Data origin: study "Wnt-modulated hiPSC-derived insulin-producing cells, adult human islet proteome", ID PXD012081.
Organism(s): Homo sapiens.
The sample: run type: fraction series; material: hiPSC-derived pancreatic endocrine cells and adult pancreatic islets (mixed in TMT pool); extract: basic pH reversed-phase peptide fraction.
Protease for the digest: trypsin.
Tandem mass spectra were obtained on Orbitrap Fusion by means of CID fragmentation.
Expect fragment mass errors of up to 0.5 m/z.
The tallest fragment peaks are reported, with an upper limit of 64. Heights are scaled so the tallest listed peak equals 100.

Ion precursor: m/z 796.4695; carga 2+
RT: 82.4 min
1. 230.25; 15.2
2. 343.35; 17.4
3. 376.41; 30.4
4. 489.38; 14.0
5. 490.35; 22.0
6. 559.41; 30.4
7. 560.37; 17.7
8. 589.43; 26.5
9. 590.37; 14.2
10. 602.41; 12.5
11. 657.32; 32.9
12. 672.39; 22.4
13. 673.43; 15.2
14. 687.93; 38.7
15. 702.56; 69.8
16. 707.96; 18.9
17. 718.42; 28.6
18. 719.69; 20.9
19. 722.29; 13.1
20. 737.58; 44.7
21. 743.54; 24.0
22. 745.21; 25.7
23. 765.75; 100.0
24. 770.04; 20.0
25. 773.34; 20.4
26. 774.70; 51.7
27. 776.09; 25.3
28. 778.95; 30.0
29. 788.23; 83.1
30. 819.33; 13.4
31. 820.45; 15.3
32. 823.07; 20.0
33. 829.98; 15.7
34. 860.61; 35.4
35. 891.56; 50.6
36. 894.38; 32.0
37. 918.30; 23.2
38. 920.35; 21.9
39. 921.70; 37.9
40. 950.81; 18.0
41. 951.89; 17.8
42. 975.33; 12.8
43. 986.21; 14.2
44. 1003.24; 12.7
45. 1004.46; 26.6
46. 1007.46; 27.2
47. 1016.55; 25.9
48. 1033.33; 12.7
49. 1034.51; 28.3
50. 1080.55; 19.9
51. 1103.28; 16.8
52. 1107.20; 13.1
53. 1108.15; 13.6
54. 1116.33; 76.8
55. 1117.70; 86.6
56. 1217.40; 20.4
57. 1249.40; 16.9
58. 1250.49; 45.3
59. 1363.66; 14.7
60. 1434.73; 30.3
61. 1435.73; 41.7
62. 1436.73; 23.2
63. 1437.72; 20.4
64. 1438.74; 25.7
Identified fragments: y1 +K[+229.1629] at 376.41; y2 +N at 490.35; y3 +V at 589.43; y4 +E at 718.42; y5 +T at 819.33; y6 +T at 920.35; b1 +[+229.1629]-I at 343.35; b3 +SE at 559.41; b4 +L at 672.39; b5 +T at 773.34; y7-NH3 at 1016.55
Assignment: [+229.1629]-ISELTTEVNK[+229.1629]
Estimated confidence: 99%
Mods: a TMT 6/10/11-plex tag on the N-terminus and a TMT 6/10/11-plex tag on K10
Chemical formula: C64[13C]8H124N14[15N]2O23
Monoisotopic mass: 1590.9234 Da
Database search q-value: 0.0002
Protein match: Intraflagellar transport protein 74 homolog (IFT74, Q96LB3)
Position in protein: 105-114
Species: Homo sapiens
Neutral mass: 1590.924 Da
Residues whose order the peaks leave open: S2-E3